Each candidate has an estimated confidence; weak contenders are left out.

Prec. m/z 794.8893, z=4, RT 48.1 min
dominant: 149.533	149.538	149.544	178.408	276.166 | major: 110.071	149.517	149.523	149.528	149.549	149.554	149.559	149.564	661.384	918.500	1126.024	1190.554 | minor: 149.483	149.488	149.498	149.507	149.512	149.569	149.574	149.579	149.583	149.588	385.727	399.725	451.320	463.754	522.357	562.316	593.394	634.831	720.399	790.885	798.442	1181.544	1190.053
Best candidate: [+304.2071]-EQVHQGGVELQQLEAGLQEAGEEDTR, carrying a sodium ion in place of a proton (+21.982 Da) at an undetermined site (0.40)
Annotation: 276.166 y2 | 1126.024 y21++ | 1190.053 y22++ | 562.316 b2 | 661.384 b3 | 798.442 b4 | 399.725 b4++ | 463.754 b5++ | 634.831 b9++ | 1181.544 y22-NH3++ | 110.071 imm. H | 1190.554 y22++ isotope

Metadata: Sampled organism(s): Homo sapiens. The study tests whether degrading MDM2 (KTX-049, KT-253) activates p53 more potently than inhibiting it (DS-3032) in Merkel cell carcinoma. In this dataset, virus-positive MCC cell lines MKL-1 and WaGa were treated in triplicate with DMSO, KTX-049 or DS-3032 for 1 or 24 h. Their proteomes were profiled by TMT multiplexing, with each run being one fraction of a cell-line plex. Digest: trypsin. Note that the data were acquired on Orbitrap Fusion Lumos with HCD fragmentation.